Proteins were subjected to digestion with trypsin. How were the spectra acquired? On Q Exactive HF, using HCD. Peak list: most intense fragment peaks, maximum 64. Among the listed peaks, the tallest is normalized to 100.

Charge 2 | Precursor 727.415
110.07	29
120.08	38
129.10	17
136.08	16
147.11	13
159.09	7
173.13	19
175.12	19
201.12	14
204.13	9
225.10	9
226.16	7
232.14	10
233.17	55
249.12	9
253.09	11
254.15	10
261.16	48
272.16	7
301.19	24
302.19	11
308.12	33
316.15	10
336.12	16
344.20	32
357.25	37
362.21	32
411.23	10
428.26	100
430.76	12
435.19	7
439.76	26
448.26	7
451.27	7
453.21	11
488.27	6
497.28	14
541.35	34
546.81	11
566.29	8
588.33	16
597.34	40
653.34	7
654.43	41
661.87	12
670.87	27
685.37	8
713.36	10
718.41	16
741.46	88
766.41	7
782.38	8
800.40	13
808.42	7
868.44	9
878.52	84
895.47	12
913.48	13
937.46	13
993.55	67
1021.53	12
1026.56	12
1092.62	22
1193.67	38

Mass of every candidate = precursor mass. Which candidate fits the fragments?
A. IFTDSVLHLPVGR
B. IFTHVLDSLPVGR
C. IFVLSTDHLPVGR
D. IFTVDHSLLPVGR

Answer: D
Matches among the b and y ions: 13 for A, 13 for B, 10 for C and 21 for D.

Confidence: 0.99
Peak annotations: 175.12 y1, 232.14 y2, 428.26 y4, 541.35 y5, 654.43 y6, 741.46 y7, 878.52 y8, 439.76 y8^2, 993.55 y9, 497.28 y9^2, 1092.62 y10, 546.81 y10^2, 1193.67 y11, 597.34 y11^2, 670.87 y12^2, 261.16 b2, 362.21 b3, 713.36 b6, 800.40 b7, 913.48 b8, 1026.56 b9, 411.23 y4-NH3, 430.76 y8-H2O^2, 488.27 y9-H2O^2, 588.33 y11-H2O^2, 661.87 y12-H2O^2, 344.20 b3-H2O, 782.38 b7-H2O, 895.47 b8-H2O, 233.17 a2, 685.37 a6, 718.41 precursor-H2O^2, 173.13 int. TV-CO, 201.12 int. TV, 225.10 int. HS, 249.12 int. FT, 253.09 int. DH, 254.15 int. PVG, 316.15 int. TVD, 451.27 int. HSLL, 453.21 int. TVDH, 110.07 immonium H, 120.08 immonium F